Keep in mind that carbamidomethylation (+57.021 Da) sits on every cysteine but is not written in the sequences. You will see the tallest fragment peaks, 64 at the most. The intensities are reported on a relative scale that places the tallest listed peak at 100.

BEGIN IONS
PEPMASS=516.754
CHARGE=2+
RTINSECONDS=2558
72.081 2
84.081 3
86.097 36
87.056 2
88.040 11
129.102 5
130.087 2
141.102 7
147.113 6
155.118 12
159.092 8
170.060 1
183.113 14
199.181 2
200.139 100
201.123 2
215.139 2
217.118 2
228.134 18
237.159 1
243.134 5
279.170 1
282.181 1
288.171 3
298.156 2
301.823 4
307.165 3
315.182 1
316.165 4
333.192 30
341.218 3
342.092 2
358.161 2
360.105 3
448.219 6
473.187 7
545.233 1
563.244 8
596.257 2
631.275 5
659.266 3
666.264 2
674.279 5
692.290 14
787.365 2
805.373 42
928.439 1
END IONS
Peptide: NILEDDWK
Estimated probability: 99%
Formula: C46H69N11O16 | Bond coverage: 6 of 7 | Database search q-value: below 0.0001 | Order not shown by the fragments: N1-I2
Ions assigned: 84.081 (imm. K-NH3) | 86.097 (imm. L/I) | 87.056 (a1) | 88.040 (imm. D) | 129.102 (y1-H2O) | 130.087 (y1-NH3) | 147.113 (y1) | 159.092 (imm. W) | 200.139 (a2) | 215.139 (int. LE-CO) | 228.134 (b2) | 243.134 (int. LE) | 315.182 (y2-H2O) | 316.165 (y2-NH3) | 333.192 (y2) | 341.218 (b3) | 342.092 (int. EDD-H2O) | 358.161 (int. LED) | 360.105 (int. EDD) | 448.219 (y3) | 473.187 (int. LEDD) | 545.233 (y4-H2O) | 563.244 (y4) | 674.279 (y5-H2O) | 692.290 (y5) | 787.365 (y6-H2O) | 805.373 (y6)

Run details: Sample origin: Sordaria macrospora. Proteins were subjected to digestion with trypsin.